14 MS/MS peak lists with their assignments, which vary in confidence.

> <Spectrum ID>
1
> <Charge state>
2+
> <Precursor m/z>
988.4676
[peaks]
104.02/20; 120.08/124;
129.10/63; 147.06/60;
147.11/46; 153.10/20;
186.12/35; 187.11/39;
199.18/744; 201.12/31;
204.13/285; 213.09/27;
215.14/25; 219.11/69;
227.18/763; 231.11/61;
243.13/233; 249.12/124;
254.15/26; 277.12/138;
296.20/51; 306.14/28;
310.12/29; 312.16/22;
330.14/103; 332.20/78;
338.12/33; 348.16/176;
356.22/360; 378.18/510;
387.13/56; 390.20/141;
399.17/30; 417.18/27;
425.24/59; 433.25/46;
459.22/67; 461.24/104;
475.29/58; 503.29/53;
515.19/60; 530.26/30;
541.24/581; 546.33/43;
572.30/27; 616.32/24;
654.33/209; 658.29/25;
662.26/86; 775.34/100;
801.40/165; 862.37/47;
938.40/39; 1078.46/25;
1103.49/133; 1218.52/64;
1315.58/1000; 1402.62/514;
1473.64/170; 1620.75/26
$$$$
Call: LLEFASPDC[+71.0371]QFIYC[+71.0371]GK
Confidence: good, 90%
Lower-ranked matches: none found
From protein: Uroporphyrinogen-III C-methyltransferase (nasF, P42437) | Observed mass: 1974.921 Da
Fragment assignments: immonium F (120.08), y1-H2O (129.10), y1 (147.11), y2-H2O (186.12), y2-NH3 (187.11), a2 (199.18), y2 (204.13), internal PD (213.09), internal LE-CO (215.14), internal FA (219.11), b2 (227.18), internal LE (243.13), internal EF-CO (249.12), internal EF (277.12), internal FAS (306.14), internal YC[+71.0371]-CO (310.12), internal EFA-H2O (330.14), internal YC[+71.0371] (338.12), internal EFA (348.16), b3 (356.22), y3 (378.18), internal PDC[+71.0371] (387.13), internal LEF (390.20), internal LEFA (461.24), b4 (503.29), internal PDC[+71.0371]Q (515.19), y4 (541.24), y5 (654.33), y10++ (658.29), internal PDC[+71.0371]QF (662.26), internal PDC[+71.0371]QFI (775.34), y6 (801.40), y8 (1103.49), y9 (1218.52), y10 (1315.58), y11 (1402.62), y12 (1473.64)

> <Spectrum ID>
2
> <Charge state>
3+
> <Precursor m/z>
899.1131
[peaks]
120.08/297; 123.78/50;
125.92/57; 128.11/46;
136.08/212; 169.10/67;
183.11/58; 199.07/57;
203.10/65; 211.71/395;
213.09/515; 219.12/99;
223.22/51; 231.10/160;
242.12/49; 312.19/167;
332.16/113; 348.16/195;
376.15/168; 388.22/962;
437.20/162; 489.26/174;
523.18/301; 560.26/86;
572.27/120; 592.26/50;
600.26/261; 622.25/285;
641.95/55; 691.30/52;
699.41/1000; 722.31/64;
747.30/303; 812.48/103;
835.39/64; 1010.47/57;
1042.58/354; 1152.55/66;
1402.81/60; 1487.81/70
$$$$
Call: [Gln->pyro-Glu]-QLPDYM[Oxidation]VPAYFTEVTEIPLTPSGK
Confidence: good, 90%
Lower-ranked matches: none found
Matched intensity: 77% | From protein: Surfactin synthase subunit 1 (srfAA, P27206) | Observed mass: 2694.317 Da
Fragment assignments: immonium F (120.08), immonium Y (136.08), internal PA (169.10), internal PD (213.09), internal TE (231.10), internal PLT (312.19), internal PAY (332.16), internal PDY (376.15), y4 (388.22), b4 (437.20), y5 (489.26), internal PDYM[Oxidation] (523.18), a5 (572.27), b5 (600.26), internal PDYM[Oxidation]V (622.25), y7 (699.41), b6 (747.30), y8 (812.48), y10 (1042.58)

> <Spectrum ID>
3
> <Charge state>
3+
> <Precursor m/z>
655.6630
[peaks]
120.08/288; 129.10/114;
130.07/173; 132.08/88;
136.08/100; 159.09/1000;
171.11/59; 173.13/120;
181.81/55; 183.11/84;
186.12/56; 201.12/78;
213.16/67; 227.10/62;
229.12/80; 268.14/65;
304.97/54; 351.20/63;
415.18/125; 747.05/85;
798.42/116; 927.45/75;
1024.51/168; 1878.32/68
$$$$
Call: TKSMVDTGELSDRAVAER
Confidence: tentative, 60%
Lower-ranked matches: none found
Observed mass: 1963.967 Da
Fragment assignments: b3++ (159.09), y6++ (351.20), y7-H2O (798.42)

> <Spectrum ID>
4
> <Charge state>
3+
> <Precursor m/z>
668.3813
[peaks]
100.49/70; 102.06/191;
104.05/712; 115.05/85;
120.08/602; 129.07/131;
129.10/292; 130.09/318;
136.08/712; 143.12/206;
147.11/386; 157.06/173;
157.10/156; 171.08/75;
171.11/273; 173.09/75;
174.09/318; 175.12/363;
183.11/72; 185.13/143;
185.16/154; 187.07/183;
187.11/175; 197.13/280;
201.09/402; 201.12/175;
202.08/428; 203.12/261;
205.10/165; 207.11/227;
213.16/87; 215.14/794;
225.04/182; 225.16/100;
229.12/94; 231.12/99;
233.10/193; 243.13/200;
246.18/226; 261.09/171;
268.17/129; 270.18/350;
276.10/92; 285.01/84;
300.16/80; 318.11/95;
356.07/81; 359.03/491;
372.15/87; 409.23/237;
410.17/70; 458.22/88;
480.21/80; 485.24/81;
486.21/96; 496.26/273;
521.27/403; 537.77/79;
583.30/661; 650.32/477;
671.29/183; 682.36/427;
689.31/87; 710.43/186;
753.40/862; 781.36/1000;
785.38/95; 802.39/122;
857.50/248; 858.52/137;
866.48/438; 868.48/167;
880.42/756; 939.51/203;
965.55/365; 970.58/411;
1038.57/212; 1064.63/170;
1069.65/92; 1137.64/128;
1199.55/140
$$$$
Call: IGVLDIGEAAVVIAVSSPHR
Confidence: firm, 99%
Lower-ranked matches: none found
Matched intensity: 27% | From protein: Molybdopterin synthase catalytic subunit (moaE, O31705) | Observed mass: 2002.122 Da
Fragment assignments: immonium E (102.06), a2 (143.12), b2 (171.11), y1 (175.12), b3 (270.18), internal IGE (300.16), y3 (409.23), y4 (496.26), y5 (583.30), y6 (682.36), y7 (753.40), y8 (866.48), b9 (868.48), b10 (939.51), y9 (965.55), b11 (1038.57), y10 (1064.63), b12 (1137.64)

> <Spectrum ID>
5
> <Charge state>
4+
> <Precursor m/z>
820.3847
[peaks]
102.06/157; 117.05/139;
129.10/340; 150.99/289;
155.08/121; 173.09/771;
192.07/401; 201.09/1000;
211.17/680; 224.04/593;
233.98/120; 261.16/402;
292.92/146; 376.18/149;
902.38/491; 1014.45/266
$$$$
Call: AEIENNLEREEVVQGQTTAHQPQEGDDNK
Confidence: tentative, 60%
Lower-ranked matches: none found
Observed mass: 3277.510 Da
Fragment assignments: immonium E (102.06), y1-H2O (129.10), a2 (173.09), b2 (201.09), y2 (261.16), y3 (376.18), y8 (902.38)

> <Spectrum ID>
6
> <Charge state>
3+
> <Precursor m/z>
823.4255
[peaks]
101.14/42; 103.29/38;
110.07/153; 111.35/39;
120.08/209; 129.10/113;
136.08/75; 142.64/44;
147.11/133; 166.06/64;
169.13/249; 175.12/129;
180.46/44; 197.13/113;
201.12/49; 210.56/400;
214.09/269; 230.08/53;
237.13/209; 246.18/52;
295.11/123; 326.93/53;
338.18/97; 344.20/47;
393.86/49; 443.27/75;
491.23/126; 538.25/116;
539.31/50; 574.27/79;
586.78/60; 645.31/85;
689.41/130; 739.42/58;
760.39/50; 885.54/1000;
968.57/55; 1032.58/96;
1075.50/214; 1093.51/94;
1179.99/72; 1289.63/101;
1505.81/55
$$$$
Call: VHTPHGSFETPVFM[Oxidation]PVGTLATVK
Confidence: good, 90%
Lower-ranked matches: none found
Matched intensity: 67% | From protein: Queuine tRNA-ribosyltransferase (tgt, O32053) | Observed mass: 2467.255 Da
Fragment assignments: immonium H (110.07), immonium F (120.08), y1-H2O (129.10), y1 (147.11), internal PV-CO (169.13), internal PV (197.13), y4-NH3++ (201.12), b2 (237.13), y2 (246.18), internal FM[Oxidation] (295.11), b3 (338.18), internal PVF (344.20), y9++ (443.27), internal PVFM[Oxidation] (491.23), b10-H2O++ (538.25), b11-H2O++ (586.78), b12++ (645.31), y9 (885.54), y10-CH4SO (968.57), y10 (1032.58), b10-H2O (1075.50), b10 (1093.51), b12 (1289.63)

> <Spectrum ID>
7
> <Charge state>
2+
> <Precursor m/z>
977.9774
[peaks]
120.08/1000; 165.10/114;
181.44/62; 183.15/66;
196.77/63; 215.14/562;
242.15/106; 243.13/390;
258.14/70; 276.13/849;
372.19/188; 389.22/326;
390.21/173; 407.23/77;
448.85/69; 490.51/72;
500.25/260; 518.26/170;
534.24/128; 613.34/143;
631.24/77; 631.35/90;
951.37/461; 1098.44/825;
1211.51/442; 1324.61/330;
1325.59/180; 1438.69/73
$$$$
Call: EIFQLLLFC[+71.0371]QDEEEK
Confidence: good, 90%
Lower-ranked matches: none found
From protein: Putative phosphatase YkrA (ykrA, Q45494) | Observed mass: 1953.940 Da
Fragment assignments: immonium F (120.08), a2 (215.14), internal QL (242.15), b2 (243.13), y2-H2O (258.14), internal FQ (276.13), b3-H2O (372.19), internal IFQ (389.22), b3 (390.21), b4-H2O (500.25), b4 (518.26), y4 (534.24), b5-H2O (613.34), b5 (631.35), y7 (951.37), y8 (1098.44), y9 (1211.51), y10 (1324.61)

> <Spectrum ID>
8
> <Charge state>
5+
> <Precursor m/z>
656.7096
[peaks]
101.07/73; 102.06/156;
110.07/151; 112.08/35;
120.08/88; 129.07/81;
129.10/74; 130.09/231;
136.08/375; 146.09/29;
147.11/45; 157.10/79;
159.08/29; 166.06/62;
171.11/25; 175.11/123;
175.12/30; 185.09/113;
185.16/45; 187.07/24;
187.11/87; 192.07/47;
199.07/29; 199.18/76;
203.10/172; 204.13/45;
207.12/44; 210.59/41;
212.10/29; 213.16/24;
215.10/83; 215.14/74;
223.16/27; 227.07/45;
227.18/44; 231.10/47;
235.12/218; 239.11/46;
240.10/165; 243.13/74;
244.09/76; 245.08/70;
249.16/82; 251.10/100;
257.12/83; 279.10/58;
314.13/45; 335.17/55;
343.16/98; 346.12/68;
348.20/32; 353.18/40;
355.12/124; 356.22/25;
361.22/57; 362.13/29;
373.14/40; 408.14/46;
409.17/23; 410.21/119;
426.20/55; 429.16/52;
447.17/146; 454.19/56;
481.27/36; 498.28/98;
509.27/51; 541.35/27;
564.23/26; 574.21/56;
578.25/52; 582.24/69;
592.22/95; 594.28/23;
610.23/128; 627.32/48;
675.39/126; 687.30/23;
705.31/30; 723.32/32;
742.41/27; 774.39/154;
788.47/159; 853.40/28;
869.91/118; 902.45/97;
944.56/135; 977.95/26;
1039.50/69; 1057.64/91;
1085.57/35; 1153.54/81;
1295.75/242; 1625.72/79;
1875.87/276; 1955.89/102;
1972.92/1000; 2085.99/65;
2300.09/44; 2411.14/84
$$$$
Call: TTEDYIEQDVLPHIDDIENHQFEHSVR
Confidence: firm, 99%
Lower-ranked matches: none found
Matched intensity: 66% | From protein: Probable acyl-CoA dehydrogenase (fadE, O32176) | Observed mass: 3278.512 Da
Fragment assignments: immonium Q (101.07), immonium E (102.06), immonium H (110.07), immonium F (120.08), immonium Y (136.08), a2 (175.11), y1 (175.12), b2-H2O (185.09), internal VL-CO (185.16), internal SV (187.11), b2 (203.10), internal PH-CO (207.12), internal VL (213.16), internal DV (215.10), internal IE-CO (215.14), internal ED-H2O (227.07), internal TE (231.10), internal PH (235.12), internal IE (243.13), internal QD (244.09), internal ED (245.08), internal DY-CO (251.10), internal DY (279.10), b3-H2O (314.13), internal QDV (343.16), internal TED (346.12), internal LPH (348.20), internal EQD-H2O (355.12), y3 (361.22), internal EQD (373.14), internal EDY (408.14), b4-H2O (429.16), b4 (447.17), y4 (498.28), internal PHIDD (578.25), a5 (582.24), b5-H2O (592.22), b5 (610.23), y5 (627.32), b6-H2O (705.31), b6 (723.32), y6 (774.39), y14++ (869.91), y7 (902.45), y16-H2O++ (977.95), y8 (1039.50), y9 (1153.54), y13 (1625.72), y15 (1875.87), y16-NH3 (1955.89), y16 (1972.92), y17 (2085.99), y19 (2300.09), y20-NH3 (2411.14)

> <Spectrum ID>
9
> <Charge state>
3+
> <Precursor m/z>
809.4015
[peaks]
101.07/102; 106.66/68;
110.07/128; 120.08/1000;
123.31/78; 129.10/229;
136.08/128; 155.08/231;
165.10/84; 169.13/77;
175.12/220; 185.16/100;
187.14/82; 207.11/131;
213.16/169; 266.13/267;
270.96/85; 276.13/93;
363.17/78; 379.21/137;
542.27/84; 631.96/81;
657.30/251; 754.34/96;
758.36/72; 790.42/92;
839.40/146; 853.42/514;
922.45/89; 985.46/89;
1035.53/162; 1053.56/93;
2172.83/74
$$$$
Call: HQIYDPVLSFQLM[Oxidation]NGFTLMR
Confidence: fair, 70%
Lower-ranked matches: HQIYDPVLSFQLMNGFTLM[Oxidation]R (speculative, 15%)
From protein: Probable hydrolase YhcX (yhcX, P54608) | Observed mass: 2425.183 Da
Fragment assignments (first sequence): immonium Q (101.07), immonium H (110.07), immonium F (120.08), immonium Y (136.08), y1 (175.12), internal VL-CO (185.16), internal VL (213.16), b2 (266.13), internal FQ (276.13), internal SFQ (363.17), b3 (379.21), b4 (542.27), b5 (657.30), b6 (754.34), b7 (853.42), y8 (985.46), b9-H2O (1035.53)

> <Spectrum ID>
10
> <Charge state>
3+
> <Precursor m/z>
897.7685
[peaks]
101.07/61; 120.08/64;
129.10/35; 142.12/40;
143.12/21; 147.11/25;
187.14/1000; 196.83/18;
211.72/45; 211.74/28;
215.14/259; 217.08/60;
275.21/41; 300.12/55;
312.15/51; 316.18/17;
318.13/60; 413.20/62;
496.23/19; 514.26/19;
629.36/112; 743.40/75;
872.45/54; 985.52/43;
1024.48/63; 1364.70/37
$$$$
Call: TITDTLFSTAM[Oxidation]ETFMLENPDAAKK
Confidence: fair, 75%
Lower-ranked matches: TITDTLFSTAMETFM[Oxidation]LENPDAAKK (speculative, 15%)
From protein: DNA gyrase subunit B (gyrB, P05652) | Observed mass: 2690.284 Da
Fragment assignments (first sequence): immonium F (120.08), y1-H2O (129.10), y1 (147.11), a2 (187.14), b2 (215.14), internal TD (217.08), y2 (275.21), internal TDT-H2O (300.12), b3 (316.18), internal TDT (318.13), b4-H2O (413.20), b5-H2O (514.26), y6 (629.36), y7 (743.40), y8 (872.45), y9 (985.52), y12 (1364.70)

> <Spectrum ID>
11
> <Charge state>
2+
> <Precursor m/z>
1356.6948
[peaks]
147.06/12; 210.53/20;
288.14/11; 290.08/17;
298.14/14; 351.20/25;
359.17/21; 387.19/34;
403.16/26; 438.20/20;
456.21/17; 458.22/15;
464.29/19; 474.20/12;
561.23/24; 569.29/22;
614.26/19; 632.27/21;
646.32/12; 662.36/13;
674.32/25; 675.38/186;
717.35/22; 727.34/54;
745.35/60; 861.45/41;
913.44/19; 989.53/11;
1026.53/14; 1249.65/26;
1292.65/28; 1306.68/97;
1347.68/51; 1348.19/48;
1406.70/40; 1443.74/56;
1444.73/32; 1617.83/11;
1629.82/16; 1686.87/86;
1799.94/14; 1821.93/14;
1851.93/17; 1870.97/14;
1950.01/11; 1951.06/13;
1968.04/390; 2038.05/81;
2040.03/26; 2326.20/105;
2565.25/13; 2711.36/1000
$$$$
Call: TGIDC[+71.0371]LAPALGSVHGPYKGEPNLGFK
Confidence: good, 90%
Lower-ranked matches: none found
From protein: Probable fructose-bisphosphate aldolase (fbaA, P13243) | Observed mass: 2711.375 Da
Fragment assignments: internal C[+71.0371]L (288.14), internal DC[+71.0371] (290.08), y3 (351.20), internal C[+71.0371]LA (359.17), b4 (387.19), internal IDC[+71.0371] (403.16), y4 (464.29), internal DC[+71.0371]LA (474.20), b5 (561.23), a6 (646.32), b6 (674.32), y6 (675.38), a7 (717.35), b7-H2O (727.34), b7 (745.35), y8 (861.45), b9 (913.44), y9 (989.53), b10 (1026.53), y11 (1249.65), y12 (1306.68), prec-H2O++ (1347.68), prec-NH3++ (1348.19), b14 (1406.70), y13 (1443.74), y15 (1629.82), y16 (1686.87), y17 (1799.94), b18 (1851.93), y18 (1870.97), y19-H2O (1950.01), y19 (1968.04), b20 (2038.05), y22 (2326.20)

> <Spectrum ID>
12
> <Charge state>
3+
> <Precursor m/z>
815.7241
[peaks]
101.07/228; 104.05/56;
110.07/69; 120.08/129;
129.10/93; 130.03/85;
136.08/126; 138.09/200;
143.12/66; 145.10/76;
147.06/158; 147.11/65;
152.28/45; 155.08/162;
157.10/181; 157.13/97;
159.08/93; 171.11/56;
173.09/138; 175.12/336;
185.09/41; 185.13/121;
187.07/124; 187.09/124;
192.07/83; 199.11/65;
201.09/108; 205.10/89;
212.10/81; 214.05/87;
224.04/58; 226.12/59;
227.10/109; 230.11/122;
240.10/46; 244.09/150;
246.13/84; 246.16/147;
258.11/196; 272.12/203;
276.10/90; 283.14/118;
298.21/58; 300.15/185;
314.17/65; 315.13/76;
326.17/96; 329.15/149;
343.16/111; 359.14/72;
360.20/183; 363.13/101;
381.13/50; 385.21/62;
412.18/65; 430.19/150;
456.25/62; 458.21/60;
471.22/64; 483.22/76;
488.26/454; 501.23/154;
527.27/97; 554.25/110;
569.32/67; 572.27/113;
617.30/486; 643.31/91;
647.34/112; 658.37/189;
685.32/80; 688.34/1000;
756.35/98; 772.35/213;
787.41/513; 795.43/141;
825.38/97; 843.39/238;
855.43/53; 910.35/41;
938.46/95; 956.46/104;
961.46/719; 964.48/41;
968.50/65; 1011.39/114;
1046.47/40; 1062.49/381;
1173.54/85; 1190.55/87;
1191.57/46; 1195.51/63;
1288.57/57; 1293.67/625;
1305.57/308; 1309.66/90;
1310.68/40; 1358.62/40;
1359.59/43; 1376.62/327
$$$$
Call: ATQEAAAEALLADQTC[+71.0371]VAEQNAR
Confidence: good, 90%
Lower-ranked matches: none found
From protein: L-glutamine--4-(methylsulfanyl)-2-oxobutanoate aminotransferase (mtnE, O31665) | Observed mass: 2444.150 Da
Fragment assignments: immonium Q (101.07), internal VA-CO (143.12), a2 (145.10), b2-H2O (155.08), internal AL-CO (157.13), internal AD-CO (159.08), internal VA (171.11), b2 (173.09), y1 (175.12), internal AL (185.13), internal AD (187.07), internal EA (201.09), internal TQ-H2O (212.10), internal TQ (230.11), internal QE-H2O (240.10), internal DQ (244.09), y2 (246.16), internal QE (258.11), internal EAA (272.12), internal TC[+71.0371] (276.10), b3-H2O (283.14), internal ALL (298.21), y5-H2O++ (300.15), internal EAL (314.17), internal ADQ (315.13), internal QEA (329.15), y3 (360.20), internal AEAL (385.21), b4-H2O (412.18), b4 (430.19), y4-NH3 (471.22), b5-H2O (483.22), y4 (488.26), b5 (501.23), b6-H2O (554.25), b6 (572.27), y5 (617.30), b7 (643.31), y6 (688.34), b8 (772.35), y7 (787.41), b9-H2O (825.38), b9 (843.39), b10-H2O (938.46), b10 (956.46), y8 (961.46), y9 (1062.49), y10-NH3 (1173.54), y10 (1190.55), y11-NH3 (1288.57), y11 (1305.57), y12-H2O (1358.62), y12-NH3 (1359.59), y12 (1376.62)

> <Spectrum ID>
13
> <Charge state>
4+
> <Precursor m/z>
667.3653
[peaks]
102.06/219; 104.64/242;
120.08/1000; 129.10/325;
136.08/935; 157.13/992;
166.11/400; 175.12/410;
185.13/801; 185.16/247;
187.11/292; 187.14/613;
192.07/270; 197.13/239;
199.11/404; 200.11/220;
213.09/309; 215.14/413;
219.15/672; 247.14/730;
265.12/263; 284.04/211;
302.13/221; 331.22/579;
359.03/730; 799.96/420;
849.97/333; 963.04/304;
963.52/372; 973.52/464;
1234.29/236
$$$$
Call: LAETLVDPETGEILAEKGQILDRR
Confidence: tentative, 60%
Lower-ranked matches: none found
Observed mass: 2665.432 Da
Fragment assignments: immonium E (102.06), a2 (157.13), y2++ (166.11), y1 (175.12), b2 (185.13), internal AET (302.13), y2 (331.22), y15++ (849.97), y17++ (963.04)

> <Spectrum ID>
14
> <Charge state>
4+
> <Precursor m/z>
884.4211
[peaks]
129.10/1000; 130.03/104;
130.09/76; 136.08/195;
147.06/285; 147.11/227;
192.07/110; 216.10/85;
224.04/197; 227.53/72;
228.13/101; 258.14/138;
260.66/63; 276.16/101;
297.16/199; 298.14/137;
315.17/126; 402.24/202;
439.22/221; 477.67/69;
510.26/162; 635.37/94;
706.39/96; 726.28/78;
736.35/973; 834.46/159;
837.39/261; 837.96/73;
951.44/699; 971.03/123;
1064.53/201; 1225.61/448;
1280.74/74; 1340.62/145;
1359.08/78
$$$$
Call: KLGGAAHAQPIKLDYC[+71.0371]SNC[+71.0371]NDELNTPEAYEK
Confidence: good, 90%
Lower-ranked matches: none found
From protein: Glucose-6-phosphate 1-dehydrogenase (zwf, P54547) | Observed mass: 3533.655 Da
Fragment assignments: y1-H2O (129.10), y1-NH3 (130.09), immonium Y (136.08), y1 (147.11), internal NT (216.10), internal LN (228.13), y2-H2O (258.14), y2 (276.16), internal AQP (297.16), internal PEA (298.14), y3 (439.22), y4 (510.26), b7 (635.37), b8 (706.39), y6 (736.35), b9 (834.46), y7 (837.39), y8 (951.44), y9 (1064.53), b24-H2O++ (1340.62)

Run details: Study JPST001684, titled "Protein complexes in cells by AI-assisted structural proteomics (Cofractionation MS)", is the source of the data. Material from Bacillus subtilis subsp. subtilis str. 168 was analysed. The study maps protein–protein interactions in Bacillus subtilis by combining in-cell crosslinking MS, co-fractionation MS and AlphaFold-Multimer structure prediction. In this co-fractionation dataset, lysates of cells crosslinked in vivo with DSSO and of untreated cells (three replicates each) were separated by size exclusion chromatography and fractions analysed by label-free LC-MS/MS to compare co-elution profiles. Digest: trypsin. Instrument for these spectra: Q Exactive.